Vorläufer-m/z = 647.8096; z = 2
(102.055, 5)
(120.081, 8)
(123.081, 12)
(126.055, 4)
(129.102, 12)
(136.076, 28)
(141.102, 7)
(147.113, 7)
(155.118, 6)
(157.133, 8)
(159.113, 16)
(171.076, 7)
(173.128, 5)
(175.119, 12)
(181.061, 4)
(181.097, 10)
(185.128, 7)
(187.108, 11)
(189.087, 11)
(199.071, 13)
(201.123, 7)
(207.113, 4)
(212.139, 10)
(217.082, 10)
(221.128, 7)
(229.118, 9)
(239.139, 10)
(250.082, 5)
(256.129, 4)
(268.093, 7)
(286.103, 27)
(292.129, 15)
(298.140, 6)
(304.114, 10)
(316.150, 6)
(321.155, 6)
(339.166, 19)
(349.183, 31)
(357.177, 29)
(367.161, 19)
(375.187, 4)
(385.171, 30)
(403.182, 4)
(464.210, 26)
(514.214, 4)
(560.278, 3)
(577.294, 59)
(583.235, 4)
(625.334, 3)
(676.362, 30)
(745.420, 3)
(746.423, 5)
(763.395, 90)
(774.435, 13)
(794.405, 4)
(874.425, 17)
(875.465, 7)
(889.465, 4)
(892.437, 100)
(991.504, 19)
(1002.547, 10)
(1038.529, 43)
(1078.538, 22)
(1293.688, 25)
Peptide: ESSVESVLDSSR, 99%
Molecular formula: C51H87N15O24
Theoretical neutral mass: 1293.6048 Da
Intensity explained: 60%
Cleavages seen: 9 of 11
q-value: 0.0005
Residues the ladder does not order: E1-S2
Identified fragments: {"a1": 102.055, "internal-SV-CO": 159.113, "y1": 175.119, "internal-SV": 187.108, "a2": 189.087, "b2-H2O": 199.071, "internal-VE-CO": 201.123, "b2": 217.082, "internal-VE": 229.118, "b3-H2O": 286.103, "internal-SVE-H2O": 298.140, "b3": 304.114, "internal-SVE": 316.150, "y3": 349.183, "a4": 375.187, "b4-H2O": 385.171, "b4": 403.182, "y4": 464.210, "b5-H2O": 514.214, "y5": 577.294, "y6": 676.362, "y7": 763.395, "y8-H2O": 874.425, "y8": 892.437, "y9": 991.504, "y10": 1078.538}

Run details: This one is from Nicotiana benthamiana. Enzyme: trypsin. Fragment m/z values are singly charged equivalents where a charge could be assigned, and as recorded otherwise.